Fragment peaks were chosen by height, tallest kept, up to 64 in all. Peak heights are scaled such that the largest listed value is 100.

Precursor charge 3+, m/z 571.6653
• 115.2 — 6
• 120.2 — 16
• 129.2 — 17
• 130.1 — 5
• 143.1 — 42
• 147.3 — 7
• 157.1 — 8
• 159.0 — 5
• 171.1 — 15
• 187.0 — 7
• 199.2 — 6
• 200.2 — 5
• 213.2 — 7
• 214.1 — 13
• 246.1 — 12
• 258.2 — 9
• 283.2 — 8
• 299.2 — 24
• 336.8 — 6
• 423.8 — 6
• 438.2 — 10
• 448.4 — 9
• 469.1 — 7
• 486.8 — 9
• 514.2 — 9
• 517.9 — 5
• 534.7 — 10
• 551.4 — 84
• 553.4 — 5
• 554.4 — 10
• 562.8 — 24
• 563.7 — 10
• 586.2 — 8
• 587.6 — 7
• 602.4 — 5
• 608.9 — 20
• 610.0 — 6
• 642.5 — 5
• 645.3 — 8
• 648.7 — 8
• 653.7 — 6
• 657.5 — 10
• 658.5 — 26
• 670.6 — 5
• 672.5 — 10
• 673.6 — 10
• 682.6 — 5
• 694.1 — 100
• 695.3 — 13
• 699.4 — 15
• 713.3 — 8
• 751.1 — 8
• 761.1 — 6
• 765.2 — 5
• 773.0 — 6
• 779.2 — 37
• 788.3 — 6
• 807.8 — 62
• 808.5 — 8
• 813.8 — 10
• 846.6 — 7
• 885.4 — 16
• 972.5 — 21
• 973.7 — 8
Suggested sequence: VGGIAVDVRPLQVYAR
Conf.: very high, 99%
PTMs: none; Molecular formula: C77H129N23O21; Share of listed intensity explained: 46%; Bond coverage: 9 of 15; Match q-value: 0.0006; Residues the ladder does not order: V8-R9, P10-Y14, A15-R16
Peak assignments: 129.2 -> a2 | 214.1 -> b3 | 246.1 -> y2 | 299.2 -> a4 | 423.8 -> y7²⁺ | 551.4 -> y9²⁺ | 608.9 -> y10²⁺ | 658.5 -> y11²⁺ | 694.1 -> y12²⁺ | 779.2 -> y14²⁺ | 807.8 -> y15²⁺ | 846.6 -> y7

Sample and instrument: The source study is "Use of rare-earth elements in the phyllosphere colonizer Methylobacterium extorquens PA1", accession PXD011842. The sample was sourced from Methylorubrum extorquens PA1. Sample conditions: strain: PA1; material: bacterial cells; setting: in planta (Arabidopsis thaliana phyllosphere). Protease used: trypsin. The peptide ions were fragmented by HCD; the mass spectrometer was Orbitrap Fusion. MS2 resolution: low (0.5 m/z tolerance).